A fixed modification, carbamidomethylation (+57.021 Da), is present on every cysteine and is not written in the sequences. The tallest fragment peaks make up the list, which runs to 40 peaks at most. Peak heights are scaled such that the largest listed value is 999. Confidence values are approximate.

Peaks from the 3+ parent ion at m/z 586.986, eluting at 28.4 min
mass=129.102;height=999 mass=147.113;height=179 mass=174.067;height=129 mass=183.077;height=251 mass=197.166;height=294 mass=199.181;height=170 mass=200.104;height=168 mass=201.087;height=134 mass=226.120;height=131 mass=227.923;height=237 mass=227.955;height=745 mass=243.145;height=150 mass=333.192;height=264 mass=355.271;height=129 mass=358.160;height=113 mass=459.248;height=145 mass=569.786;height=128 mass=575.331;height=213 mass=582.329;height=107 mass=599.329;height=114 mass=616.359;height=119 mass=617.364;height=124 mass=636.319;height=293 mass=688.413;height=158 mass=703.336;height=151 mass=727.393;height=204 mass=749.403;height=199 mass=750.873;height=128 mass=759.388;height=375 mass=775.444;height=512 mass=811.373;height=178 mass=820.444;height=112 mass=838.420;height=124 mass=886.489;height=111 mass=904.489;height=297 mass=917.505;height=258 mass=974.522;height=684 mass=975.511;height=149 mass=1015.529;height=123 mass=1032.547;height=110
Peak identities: y1 +K (147.113), y2 +W (333.192), y4 +NK (575.331), y5 +L (688.413), y6 +S (775.444), y7 +E (904.489), y8 +Q (1032.547), y12²⁺ (759.388), b3 +KII (355.271), b5 +ED (599.329), b6 +Q (727.393), y1-H2O (129.102), y7-H2O (886.489), y8-NH3 (1015.529), y12-NH3²⁺ (750.873), b7-NH3 (838.420), int. IED (358.160)
Best match: KIIEDQQESLNKWK [high, 99%]
Theoretical neutral mass: 1757.9312 Da; Bonds covered: 10 of 13; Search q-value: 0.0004; Precursor neutral mass: 1757.936 Da
Looks chimeric with: AQGPAIDLSSSK/2 at m/z 587.31, with b2 (200.104), y6 (636.319), y7 (749.403), y8 (820.444), y10 (974.522)

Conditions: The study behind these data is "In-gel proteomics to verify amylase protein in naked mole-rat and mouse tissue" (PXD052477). Organisms in this study: Mus musculus and Heterocephalus glaber. Digestion protease: trypsin. Mass spectrometer: Orbitrap Exploris 480. Fragmentation method: HCD.